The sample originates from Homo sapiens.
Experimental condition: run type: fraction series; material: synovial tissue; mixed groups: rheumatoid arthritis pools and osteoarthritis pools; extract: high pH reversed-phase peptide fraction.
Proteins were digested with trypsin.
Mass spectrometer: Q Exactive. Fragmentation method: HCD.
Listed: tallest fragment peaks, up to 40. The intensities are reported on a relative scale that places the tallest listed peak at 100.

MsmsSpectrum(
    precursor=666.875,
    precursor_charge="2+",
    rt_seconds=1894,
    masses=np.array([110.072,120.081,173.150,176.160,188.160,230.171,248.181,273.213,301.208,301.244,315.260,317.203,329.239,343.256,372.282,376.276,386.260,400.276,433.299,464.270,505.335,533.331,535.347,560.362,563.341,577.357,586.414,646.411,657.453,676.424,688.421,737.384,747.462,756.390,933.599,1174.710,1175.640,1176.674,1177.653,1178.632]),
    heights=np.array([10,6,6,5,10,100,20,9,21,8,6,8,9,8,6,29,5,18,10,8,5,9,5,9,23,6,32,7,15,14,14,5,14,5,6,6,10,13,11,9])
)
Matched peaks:
376.276: y1 +K[TMT6plex]
433.299: y2 +G
756.390: y4 +C[Carbamidomethyl]Y
317.203: b1 +[TMT6plex]-S
464.270: b2 +F
577.357: b3 +L
737.384: b4 +C[Carbamidomethyl]
120.081: imm. F
230.171: cleaved tag
Likeliest peptide: [TMT6plex]-SFLC[Carbamidomethyl]YGK[TMT6plex] 85% / other 15%
Elemental formula: C56[13C]8H99N11[15N]2O15S
Backbone bonds with an ion: 6 of 6
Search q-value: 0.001
Protein's organism: Homo sapiens
Cleavage: one end was not made by the enzyme